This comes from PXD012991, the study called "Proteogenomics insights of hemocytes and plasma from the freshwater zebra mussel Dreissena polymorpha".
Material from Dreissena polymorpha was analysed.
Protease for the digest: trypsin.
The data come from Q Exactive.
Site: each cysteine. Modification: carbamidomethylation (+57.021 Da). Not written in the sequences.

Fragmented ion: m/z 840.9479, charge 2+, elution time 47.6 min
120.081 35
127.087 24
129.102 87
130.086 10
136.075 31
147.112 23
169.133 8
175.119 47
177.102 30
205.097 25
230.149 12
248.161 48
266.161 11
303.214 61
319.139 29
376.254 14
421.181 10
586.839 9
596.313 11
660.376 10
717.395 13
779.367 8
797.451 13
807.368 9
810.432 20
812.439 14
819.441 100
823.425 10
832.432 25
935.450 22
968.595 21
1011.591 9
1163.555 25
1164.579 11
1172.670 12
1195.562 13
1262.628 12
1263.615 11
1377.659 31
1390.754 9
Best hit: GFNFGFHKVEVK(+43.01)TK (medium, 75%)
Neutral mass: 1679.881 Da
Fragment ions: 120.08 [Imm-F], 129.10 [y1-H2O], 130.09 [y1-NH3], 147.11 [y1], 177.10 [a2], 205.10 [b2], 230.15 [y2-H2O], 248.16 [y2], 319.14 [b3], 812.44 [y13++], 832.43 [parent-NH3++], 935.45 [b8], 1011.59 [y8], 1163.56 [b10], 1262.63 [b11]